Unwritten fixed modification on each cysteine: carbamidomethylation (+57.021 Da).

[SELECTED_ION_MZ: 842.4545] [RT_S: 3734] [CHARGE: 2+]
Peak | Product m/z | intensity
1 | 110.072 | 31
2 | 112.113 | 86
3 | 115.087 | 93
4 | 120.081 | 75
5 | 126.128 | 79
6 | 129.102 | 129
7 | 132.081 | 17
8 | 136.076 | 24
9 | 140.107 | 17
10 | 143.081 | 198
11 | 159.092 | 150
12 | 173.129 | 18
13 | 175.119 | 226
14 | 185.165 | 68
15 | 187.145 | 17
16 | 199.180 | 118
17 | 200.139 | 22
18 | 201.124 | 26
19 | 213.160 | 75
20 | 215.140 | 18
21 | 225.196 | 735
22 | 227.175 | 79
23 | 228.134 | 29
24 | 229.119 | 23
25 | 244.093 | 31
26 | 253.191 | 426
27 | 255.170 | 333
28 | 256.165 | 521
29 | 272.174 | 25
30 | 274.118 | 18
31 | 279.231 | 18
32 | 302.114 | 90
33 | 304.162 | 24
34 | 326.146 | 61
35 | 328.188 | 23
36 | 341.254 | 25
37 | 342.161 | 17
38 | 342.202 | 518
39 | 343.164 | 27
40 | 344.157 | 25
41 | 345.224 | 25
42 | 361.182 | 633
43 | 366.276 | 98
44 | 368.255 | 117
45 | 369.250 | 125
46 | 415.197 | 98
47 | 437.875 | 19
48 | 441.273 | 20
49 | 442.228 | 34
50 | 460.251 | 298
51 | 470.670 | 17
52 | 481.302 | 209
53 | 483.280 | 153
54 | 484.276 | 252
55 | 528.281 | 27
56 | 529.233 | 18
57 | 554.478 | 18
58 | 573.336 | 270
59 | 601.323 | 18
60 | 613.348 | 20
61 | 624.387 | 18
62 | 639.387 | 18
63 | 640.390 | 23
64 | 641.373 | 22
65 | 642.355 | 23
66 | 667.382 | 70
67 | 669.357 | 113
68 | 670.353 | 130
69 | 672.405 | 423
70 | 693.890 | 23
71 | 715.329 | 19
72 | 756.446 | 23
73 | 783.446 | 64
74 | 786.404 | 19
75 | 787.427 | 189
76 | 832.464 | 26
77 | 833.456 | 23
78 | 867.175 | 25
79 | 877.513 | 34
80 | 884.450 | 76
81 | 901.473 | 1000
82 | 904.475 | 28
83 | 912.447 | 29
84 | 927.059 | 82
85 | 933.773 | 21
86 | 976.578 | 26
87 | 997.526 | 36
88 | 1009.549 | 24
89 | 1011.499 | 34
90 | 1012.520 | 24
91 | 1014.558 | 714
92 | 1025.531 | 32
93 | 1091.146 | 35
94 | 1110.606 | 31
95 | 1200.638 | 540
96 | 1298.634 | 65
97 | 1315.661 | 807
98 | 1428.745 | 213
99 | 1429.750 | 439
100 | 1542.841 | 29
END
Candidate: (+43.01)-VLIDWINDVLVGER (high)
Theoretical neutral mass: 1682.8992 Da
Precursor mass error: -2.8 ppm
Organism: Homo sapiens
Measured neutral mass: 1682.894 Da
Residues the ladder does not order: none
Fragment annotation: y1 at 175.119, y2 at 304.162, y3 at 361.182, y4 at 460.251, y5 at 573.336, y6 at 672.405, y7 at 787.427, y8 at 901.473, y9 at 1014.558, y10 at 1200.638, y11 at 1315.661, y12 at 1428.745, b1 at 143.081, b2 at 256.165, b3 at 369.250, b4 at 484.276, b5 at 670.353, b6 at 783.446, y3-NH3 at 344.157, y8-NH3 at 884.450, y9-NH3 at 997.526, y11-NH3 at 1298.634, a1 at 115.087, a3 at 341.254, precursor-H2O 2+ at 833.456, VL-CO internal at 185.165, LI-CO internal at 199.180, IN-CO internal at 200.139, ID-CO internal at 201.124, VL internal at 213.160, LI internal at 227.175, IN internal at 228.134, ID internal at 229.119, DW-CO internal at 274.118, DW internal at 302.114, DVL internal at 328.188, LID internal at 342.202, IDW internal at 415.197, INDV internal at 442.228, LIDW internal at 528.281, W immonium at 159.092

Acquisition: Taxonomy: Homo sapiens. Enzymatic digestion was performed using trypsin. Fragmentation was done with HCD.